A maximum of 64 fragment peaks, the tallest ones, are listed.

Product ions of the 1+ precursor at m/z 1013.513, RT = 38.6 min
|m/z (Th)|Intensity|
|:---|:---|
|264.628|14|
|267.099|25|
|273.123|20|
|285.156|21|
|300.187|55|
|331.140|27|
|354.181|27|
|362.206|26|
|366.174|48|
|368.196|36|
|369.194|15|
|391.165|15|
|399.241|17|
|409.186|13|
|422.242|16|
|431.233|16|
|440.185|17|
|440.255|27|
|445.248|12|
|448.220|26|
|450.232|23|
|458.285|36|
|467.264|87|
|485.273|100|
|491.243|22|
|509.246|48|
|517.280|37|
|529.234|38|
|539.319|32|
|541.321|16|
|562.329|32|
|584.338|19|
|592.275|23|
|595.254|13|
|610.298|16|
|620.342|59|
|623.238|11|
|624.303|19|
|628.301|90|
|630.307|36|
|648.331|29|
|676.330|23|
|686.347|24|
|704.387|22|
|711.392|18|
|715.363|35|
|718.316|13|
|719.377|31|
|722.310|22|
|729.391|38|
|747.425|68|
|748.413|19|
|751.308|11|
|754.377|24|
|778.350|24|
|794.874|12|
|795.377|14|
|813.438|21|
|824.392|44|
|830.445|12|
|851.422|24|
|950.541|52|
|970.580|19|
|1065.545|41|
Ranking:
1) GQSIVYVM[Oxidation]T - 99%
Modifications: oxidation on M8
Calculated mass: 1012.4899 Da
Matched intensity: 45%
Neutral mass: 1012.506 Da
Residues whose order the peaks leave open: G1-S3, M8-T9
Peak identities: 267.099 (y2), 366.174 (y3), 529.234 (y4), 628.301 (y5), 273.123 (b3), 485.273 (b5), 648.331 (b6), 747.425 (b7), 610.298 (y5-H2O), 368.196 (b4-H2O), 467.264 (b5-H2O), 630.307 (b6-H2O), 729.391 (b7-H2O), 830.445 (b8-CH4SO), 620.342 (a6), 300.187 (internal-SIV), 362.206 (internal-VYV), 509.246 (internal-VYVM[Oxidation]), 369.194 (b4-H2O 13C)

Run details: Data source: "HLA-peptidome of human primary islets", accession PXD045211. Origin (species): Homo sapiens. Recorded for this sample: material: pancreatic islets; clinical group: non-diabetic donor; treatment: none (untreated); extract: HLA class I-bound peptides (W6/32 immunoprecipitation). Peptides analyzed as is, no protease digest. Measurements were performed with timsTOF SCP as the instrument.